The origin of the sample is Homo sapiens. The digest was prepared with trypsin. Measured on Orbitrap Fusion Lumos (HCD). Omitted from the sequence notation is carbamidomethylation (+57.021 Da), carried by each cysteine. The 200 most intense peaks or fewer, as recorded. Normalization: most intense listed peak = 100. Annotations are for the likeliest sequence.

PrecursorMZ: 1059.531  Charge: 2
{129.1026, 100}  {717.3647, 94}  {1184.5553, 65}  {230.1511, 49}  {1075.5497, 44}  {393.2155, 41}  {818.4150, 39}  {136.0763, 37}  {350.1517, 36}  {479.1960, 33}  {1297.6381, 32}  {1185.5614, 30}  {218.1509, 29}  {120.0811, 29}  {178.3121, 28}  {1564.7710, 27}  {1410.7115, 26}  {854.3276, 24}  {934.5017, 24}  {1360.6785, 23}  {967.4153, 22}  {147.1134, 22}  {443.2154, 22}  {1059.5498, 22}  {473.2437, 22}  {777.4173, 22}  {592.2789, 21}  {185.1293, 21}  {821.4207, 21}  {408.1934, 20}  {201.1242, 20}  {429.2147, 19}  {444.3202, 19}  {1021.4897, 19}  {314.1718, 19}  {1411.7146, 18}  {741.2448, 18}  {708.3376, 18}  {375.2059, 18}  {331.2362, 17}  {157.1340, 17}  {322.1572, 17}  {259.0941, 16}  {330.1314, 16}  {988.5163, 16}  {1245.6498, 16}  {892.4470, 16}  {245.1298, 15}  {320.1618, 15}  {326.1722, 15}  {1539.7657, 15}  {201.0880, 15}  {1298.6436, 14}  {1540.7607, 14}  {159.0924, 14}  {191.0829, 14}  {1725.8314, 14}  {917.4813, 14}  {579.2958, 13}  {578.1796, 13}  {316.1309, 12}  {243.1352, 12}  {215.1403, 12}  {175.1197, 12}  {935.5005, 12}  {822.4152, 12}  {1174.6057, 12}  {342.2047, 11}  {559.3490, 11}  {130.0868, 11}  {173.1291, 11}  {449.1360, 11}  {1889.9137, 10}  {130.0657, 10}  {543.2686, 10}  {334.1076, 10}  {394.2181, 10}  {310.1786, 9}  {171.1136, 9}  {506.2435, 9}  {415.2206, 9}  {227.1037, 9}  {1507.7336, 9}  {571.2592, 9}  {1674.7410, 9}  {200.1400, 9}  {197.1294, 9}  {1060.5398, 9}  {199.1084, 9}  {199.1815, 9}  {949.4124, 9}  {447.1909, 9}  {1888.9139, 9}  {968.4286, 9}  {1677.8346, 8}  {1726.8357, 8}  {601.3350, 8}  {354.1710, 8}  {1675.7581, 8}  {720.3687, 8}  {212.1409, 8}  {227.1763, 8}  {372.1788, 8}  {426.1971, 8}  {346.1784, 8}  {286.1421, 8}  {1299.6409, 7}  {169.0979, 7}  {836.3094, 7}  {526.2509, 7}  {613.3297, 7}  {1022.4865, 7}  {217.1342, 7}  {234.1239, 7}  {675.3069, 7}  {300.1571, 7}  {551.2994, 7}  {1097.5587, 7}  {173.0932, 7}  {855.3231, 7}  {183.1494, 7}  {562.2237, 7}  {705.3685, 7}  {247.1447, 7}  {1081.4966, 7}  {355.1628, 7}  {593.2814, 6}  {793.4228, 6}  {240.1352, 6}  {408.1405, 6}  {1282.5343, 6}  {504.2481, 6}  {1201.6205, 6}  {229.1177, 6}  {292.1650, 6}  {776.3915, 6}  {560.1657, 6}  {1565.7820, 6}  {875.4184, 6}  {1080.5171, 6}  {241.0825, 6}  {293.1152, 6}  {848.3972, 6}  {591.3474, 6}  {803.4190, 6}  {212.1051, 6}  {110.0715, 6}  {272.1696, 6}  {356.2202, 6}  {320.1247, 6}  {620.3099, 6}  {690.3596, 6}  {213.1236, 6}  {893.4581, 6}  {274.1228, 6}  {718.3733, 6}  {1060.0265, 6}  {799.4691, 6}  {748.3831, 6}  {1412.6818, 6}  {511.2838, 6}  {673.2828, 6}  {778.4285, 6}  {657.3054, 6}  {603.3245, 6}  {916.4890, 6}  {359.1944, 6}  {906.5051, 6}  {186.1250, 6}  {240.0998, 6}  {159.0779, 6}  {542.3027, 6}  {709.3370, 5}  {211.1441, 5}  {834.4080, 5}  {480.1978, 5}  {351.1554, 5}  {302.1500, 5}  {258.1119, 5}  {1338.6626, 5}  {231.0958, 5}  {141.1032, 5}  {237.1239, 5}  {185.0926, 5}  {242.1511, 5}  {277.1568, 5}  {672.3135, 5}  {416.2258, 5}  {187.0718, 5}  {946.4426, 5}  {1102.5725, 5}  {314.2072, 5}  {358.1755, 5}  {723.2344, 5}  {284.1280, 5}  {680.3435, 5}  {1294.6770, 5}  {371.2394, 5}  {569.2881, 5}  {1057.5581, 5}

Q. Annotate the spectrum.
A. y1 +K (147.1134); y2 +A (218.1509); y3 +I (331.2362); y4 +L (444.3202); y5 +D (559.3490); y7 +SM (777.4173); y8 +D (892.4470); y9 +E (1021.4897); y10 +Y (1184.5553); y11 +I (1297.6381); y12 +L (1410.7115); y13 +E (1539.7657); y14 +W (1725.8314); y15 +Y (1888.9139); b2 +TK (230.1511); b3 +Y (393.2155); b4 +W (579.2958); b5 +E (708.3376); b6 +L (821.4207); b7 +I (934.5017); b8 +Y (1097.5587); b13 (1674.7410); y1-H2O (129.1026); y1-NH3 (130.0868); y2-H2O (200.1400); y2-NH3 (201.1242); y3-NH3 (314.2072); y8-NH3 (875.4184); b2-H2O (212.1409); b2-NH3 (213.1236); b3-H2O (375.2059); b6-H2O (803.4190); b7-H2O (916.4890); b7-NH3 (917.4813); a4 (551.2994); a5 (680.3435); a6 (793.4228); a7 (906.5051); internal DSM (334.1076); internal DLI (342.2047); internal ELI (356.2202); internal YED (408.1405); internal WEL (429.2147); internal SMDL (447.1909); internal DSMD (449.1360); internal MDLI (473.2437); internal YWE (479.1960); internal WELI (542.3027); internal YWEL (592.2789); immonium Y (136.0763); immonium W (159.0924); b3 13C (394.2181); internal YWE 13C (480.1978); internal YWEL 13C (593.2814); b5 13C (709.3370); y8 13C (893.4581); b7 13C (935.5005); y9 13C (1022.4865); y10 13C (1185.5614); y11 13C (1298.6436); y11 13C2 (1299.6409); y12 13C (1411.7146); y13 13C (1540.7607); b13 13C (1675.7581); y14 13C (1726.8357); y15 13C (1889.9137)

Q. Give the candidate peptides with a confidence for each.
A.
#1 TKYWELIYEDSMDLIAK (0.99)

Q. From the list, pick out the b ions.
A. b2, b3, b4, b5, b6, b7, b8 and b13.

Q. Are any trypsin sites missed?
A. 1 found, after K2.

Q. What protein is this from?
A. Citrate synthase, mitochondrial (CS, O75390), residues 192 to 208.